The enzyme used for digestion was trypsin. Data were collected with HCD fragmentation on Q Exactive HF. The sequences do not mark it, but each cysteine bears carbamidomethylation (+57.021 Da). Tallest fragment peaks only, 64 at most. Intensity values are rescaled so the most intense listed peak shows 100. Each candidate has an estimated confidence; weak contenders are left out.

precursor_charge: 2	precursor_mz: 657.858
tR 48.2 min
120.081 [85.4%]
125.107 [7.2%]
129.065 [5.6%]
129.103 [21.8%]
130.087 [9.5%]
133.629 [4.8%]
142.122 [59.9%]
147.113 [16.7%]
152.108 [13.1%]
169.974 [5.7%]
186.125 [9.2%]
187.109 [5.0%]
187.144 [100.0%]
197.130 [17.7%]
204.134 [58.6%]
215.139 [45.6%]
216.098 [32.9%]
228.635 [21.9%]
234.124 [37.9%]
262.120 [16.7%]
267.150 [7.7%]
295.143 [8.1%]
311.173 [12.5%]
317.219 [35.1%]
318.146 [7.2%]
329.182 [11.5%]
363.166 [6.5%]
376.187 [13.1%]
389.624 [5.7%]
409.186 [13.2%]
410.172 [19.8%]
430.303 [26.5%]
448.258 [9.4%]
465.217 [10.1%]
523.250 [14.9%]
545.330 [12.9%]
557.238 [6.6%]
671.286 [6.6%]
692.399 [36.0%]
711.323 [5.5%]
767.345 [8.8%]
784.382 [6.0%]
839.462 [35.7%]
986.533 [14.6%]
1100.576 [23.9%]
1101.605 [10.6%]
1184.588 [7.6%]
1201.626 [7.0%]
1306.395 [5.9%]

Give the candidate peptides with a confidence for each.
ITNFFFDLLGK [0.99]

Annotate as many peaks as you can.
120.081 F immonium
129.103 y1-H2O
130.087 y1-NH3
147.113 y1
186.125 y2-H2O
187.109 y2-NH3
187.144 a2
197.130 b2-H2O
204.134 y2
215.139 b2
216.098 internal-TN
234.124 internal-NF-CO
262.120 internal-NF
267.150 internal-FF-CO
295.143 internal-FF
311.173 b3-H2O
317.219 y3
329.182 b3
363.166 internal-TNF
376.187 internal-FDL
409.186 internal-NFF
410.172 internal-FFD
430.303 y4
545.330 y5
557.238 internal-FFFD
692.399 y6
839.462 y7
986.533 y8
1100.576 y9
1201.626 y10

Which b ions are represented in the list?
b2 and b3.

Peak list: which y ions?
y1, y2, y3, y4, y5, y6, y7, y8, y9 and y10.

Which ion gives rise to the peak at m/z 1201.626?
That peak, m/z 1201.626, is y10: the last 10 residues (TNFFFDLLGK), charge 1+.